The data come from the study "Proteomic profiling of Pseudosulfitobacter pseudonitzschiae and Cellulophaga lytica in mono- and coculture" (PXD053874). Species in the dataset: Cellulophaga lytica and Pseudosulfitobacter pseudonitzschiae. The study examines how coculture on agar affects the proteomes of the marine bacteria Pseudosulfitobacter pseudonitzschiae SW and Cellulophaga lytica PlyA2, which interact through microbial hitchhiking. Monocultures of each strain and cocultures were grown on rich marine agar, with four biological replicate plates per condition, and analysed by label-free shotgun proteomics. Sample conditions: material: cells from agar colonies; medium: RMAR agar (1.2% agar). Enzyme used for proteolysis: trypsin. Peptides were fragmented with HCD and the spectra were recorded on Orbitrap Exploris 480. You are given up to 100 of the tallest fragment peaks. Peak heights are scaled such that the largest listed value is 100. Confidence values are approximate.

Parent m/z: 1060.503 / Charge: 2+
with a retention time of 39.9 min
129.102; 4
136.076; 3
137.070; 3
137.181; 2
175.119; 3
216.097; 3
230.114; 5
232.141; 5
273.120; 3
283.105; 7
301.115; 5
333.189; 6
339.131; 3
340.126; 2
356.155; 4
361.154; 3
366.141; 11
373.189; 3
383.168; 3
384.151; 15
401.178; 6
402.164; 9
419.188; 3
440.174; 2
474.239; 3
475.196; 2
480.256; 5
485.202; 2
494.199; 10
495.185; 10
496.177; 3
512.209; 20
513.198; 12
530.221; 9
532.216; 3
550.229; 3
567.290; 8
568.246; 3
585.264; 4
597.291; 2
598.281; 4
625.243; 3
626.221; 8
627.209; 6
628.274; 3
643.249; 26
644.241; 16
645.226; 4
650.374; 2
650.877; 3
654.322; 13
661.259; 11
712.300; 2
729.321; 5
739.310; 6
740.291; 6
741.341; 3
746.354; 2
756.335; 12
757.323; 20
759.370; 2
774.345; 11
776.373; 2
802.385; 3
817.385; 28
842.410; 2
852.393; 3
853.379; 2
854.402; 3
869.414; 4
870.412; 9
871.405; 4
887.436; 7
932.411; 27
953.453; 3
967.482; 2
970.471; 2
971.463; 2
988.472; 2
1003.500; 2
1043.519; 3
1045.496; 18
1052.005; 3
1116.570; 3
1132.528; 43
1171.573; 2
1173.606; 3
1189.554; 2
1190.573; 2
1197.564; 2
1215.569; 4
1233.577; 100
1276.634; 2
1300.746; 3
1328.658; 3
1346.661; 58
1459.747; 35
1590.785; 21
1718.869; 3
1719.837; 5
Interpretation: EGNTQMLITSLDYSSFTGR
Chance of being right: 0.99
Alternative assignments: none close
Mods: none | Formula: C90H142N24O33S | Calculated monoisotopic mass: 2118.9892 Da | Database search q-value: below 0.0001 | Source protein: Large ribosomal subunit assembly factor BipA (bipA, F0RG99) | Location: 200-218 | Observed mass: 2118.991 Da | Order not fixed by the main ion series: E1-N3
Fragment ions:
m/z 175.119: y1+ +R
m/z 232.141: y2+ +G
m/z 333.189: y3+ +T
m/z 480.256: y4+ +F
m/z 567.290: y5+ +S
m/z 654.322: y6+ +S
m/z 817.385: y7+ +Y
m/z 932.411: y8+ +D
m/z 1045.496: y9+ +L
m/z 1132.528: y10+ +S
m/z 1233.577: y11+ +T
m/z 1346.661: y12+ +I
m/z 1459.747: y13+ +L
m/z 1590.785: y14+ +M
m/z 301.115: b3+ +EGN
m/z 402.164: b4+ +T
m/z 530.221: b5+ +Q
m/z 661.259: b6+ +M
m/z 774.345: b7+ +L
m/z 887.436: b8+ +I
m/z 988.472: b9+ +T
m/z 1215.569: y11-H2O+
m/z 1328.658: y12-H2O+
m/z 283.105: b3-H2O+
m/z 384.151: b4-H2O+
m/z 512.209: b5-H2O+
m/z 513.198: b5-NH3+
m/z 643.249: b6-H2O+
m/z 644.241: b6-NH3+
m/z 756.335: b7-H2O+
m/z 757.323: b7-NH3+
m/z 869.414: b8-H2O+
m/z 970.471: b9-H2O+
m/z 1171.573: b11-NH3+
m/z 273.120: a3+
m/z 746.354: a7+
m/z 216.097: int(NT)
m/z 230.114: int(TQ)
m/z 361.154: int(TQM)
m/z 373.189: int(QML)
m/z 401.178: int(GNTQ)
m/z 474.239: int(TQML)
m/z 475.196: int(NTQM)
m/z 485.202: int(YSSF)
m/z 136.076: imm. Y